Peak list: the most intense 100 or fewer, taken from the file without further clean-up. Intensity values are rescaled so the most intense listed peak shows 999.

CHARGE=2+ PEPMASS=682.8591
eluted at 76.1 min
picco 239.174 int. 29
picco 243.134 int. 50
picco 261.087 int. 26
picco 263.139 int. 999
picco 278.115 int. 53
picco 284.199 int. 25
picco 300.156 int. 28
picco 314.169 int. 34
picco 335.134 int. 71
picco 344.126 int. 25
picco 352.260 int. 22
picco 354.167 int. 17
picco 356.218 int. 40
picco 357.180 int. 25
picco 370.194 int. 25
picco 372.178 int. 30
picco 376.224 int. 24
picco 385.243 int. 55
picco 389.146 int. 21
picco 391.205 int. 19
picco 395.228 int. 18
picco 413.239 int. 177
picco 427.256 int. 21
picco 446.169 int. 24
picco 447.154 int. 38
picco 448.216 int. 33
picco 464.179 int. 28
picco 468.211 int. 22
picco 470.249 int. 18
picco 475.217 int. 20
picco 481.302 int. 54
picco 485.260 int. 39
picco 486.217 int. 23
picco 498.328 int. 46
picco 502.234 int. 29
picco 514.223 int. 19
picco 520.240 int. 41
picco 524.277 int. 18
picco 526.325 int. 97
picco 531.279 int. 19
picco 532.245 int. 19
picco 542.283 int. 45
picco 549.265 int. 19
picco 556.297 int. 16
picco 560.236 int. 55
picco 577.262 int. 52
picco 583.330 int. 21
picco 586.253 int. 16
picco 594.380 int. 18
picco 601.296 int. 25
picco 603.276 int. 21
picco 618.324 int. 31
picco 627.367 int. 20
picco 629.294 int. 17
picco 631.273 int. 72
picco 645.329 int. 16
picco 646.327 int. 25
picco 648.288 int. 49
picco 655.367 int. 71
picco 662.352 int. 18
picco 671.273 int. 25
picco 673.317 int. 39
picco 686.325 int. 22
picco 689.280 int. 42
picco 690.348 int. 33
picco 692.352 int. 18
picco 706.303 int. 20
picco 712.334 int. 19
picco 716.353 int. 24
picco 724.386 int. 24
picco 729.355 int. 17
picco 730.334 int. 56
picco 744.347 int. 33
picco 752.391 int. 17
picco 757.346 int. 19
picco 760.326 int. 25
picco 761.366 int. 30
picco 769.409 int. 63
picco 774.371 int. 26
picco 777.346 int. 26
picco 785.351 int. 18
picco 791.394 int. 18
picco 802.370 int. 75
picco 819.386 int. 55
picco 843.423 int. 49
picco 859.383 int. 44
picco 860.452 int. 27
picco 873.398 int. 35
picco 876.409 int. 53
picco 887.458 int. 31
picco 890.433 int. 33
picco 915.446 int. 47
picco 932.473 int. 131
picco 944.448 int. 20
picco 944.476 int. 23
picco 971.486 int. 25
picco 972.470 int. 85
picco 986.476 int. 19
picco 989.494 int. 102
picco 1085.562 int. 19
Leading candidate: AVIELENYGLPF (prob. 0.99)
PTMs: none
Molecular formula: C65H97N13O19
Bond coverage: 8 of 11
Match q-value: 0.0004
Observed mass: 1363.704 Da
Stretches of unproven order: A1-I3, P11-F12
Annotated peaks: 243.134 int(IE) | 263.139 y2+ | 278.115 int(NY) | 284.199 b3+ | 335.134 int(NYG) | 354.167 int(ELE-H2O) | 356.218 int(IEL) | 357.180 int(LEN) | 372.178 int(ELE) | 376.224 y3+ | 385.243 a4+ | 395.228 b4-H2O+ | 413.239 b4+ | 448.216 int(NYGL) | 464.179 int(ENYG) | 485.260 int(IELE) | 486.217 int(ELEN) | 498.328 a5+ | 520.240 int(LENY) | 526.325 b5+ | 627.367 a6+ | 655.367 b6+ | 769.409 b7+ | 915.446 b8-NH3+ | 932.473 b8+ | 971.486 b9-H2O+ | 972.470 b9-NH3+ | 989.494 b9+ | 1085.562 b10-NH3+

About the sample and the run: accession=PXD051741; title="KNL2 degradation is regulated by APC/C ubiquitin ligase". Organism(s): Arabidopsis thaliana. Sample conditions: extract: IgG bead affinity purification, in-gel tryptic digest. Proteins were cut into peptides with trypsin. The instrument was maXis.